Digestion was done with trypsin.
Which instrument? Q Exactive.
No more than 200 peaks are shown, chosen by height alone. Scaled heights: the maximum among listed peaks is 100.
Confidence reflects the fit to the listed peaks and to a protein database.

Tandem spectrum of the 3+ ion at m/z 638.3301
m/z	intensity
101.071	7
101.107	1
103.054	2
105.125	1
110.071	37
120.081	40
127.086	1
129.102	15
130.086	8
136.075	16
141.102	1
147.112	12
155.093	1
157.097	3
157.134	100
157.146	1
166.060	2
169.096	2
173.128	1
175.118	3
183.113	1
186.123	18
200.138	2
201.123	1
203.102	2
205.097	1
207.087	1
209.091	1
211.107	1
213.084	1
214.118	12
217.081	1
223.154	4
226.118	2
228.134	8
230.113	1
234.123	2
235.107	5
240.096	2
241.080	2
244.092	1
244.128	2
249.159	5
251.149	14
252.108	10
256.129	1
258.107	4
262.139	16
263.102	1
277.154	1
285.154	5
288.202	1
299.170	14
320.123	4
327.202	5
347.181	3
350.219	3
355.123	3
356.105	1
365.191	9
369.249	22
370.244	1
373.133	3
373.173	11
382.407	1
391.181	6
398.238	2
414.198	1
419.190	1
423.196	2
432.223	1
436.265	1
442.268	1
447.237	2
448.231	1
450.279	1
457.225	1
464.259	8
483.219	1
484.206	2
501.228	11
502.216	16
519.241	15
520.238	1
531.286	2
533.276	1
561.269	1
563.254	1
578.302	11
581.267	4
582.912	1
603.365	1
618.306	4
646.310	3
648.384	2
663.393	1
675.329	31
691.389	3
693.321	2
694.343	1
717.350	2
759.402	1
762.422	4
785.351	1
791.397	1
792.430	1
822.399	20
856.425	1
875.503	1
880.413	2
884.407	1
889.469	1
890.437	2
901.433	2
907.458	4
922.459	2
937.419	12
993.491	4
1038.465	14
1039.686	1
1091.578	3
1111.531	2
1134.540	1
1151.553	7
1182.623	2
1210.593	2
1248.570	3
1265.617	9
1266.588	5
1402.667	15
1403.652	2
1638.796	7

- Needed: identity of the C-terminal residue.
  K, lysine.

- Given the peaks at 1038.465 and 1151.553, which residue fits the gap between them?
  Here the gap is 113.088, a match for leucine or isoleucine (L/I) with its residue mass of 113.084.

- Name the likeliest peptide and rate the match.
  AINVLHNLTDFGVQEDK
P(correct): 0.99

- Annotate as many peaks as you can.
  157.134 -> a2, 120.081 -> Imm-F, 110.071 -> Imm-H, 675.329 -> y6, 822.399 -> y7, 186.123 -> internal NV-CO, 262.139 -> y2, 502.216 -> y4-NH3, 129.102 -> y1-H2O, 519.241 -> y4, 1402.667 -> y12, 1038.465 -> y9, 299.170 -> b3, 251.149 -> internal LH, 937.419 -> y8, 214.118 -> internal NV, 147.112 -> y1, 501.228 -> y4-H2O, 373.173 -> y3-H2O, 252.108 -> internal HN, 365.191 -> internal LHN, 464.259 -> internal NVLH, 228.134 -> internal IN, 130.086 -> y1-NH3, 101.071 -> Imm-Q, 1151.553 -> y10, 391.181 -> y3, 235.107 -> internal DF-CO, 285.154 -> internal GVQ, 327.202 -> internal INV, 618.306 -> y5, 258.107 -> internal QE, 320.123 -> internal DFG, 223.154 -> internal LH-CO, 762.422 -> b7, 373.133 -> internal QED, 355.123 -> internal QED-H2O, 1248.570 -> y11-NH3, 157.097 -> internal GV, 1091.578 -> b10, 350.219 -> internal VLH, 648.384 -> b6, 693.321 -> y12-NH3++, 398.238 -> b4, 200.138 -> internal IN-CO, 244.128 -> y2-H2O, 240.096 -> internal QE-H2O, 1134.540 -> y10-NH3, 432.223 -> internal FGVQ, 419.190 -> internal DFGV, 875.503 -> b8, 856.425 -> y15-NH3++, 370.244 -> a4, 217.081 -> internal TD, 263.102 -> internal DF, 414.198 -> internal GVQE, 230.113 -> internal QE-CO, 205.097 -> internal FG, 101.107 -> Imm-K

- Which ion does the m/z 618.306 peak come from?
  It is y5 at m/z 618.306: the last 5 residues (VQEDK), charge 1+.

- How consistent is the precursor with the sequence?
  The calculated m/z comes out at 638.3303, for an error of -0.3 ppm.

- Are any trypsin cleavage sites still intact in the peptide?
  Zero missed sites.

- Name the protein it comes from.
  OmpA-like domain-containing protein (HMPREF9195_01566, A0AA87NPI7, Treponema medium), residues 185 to 201.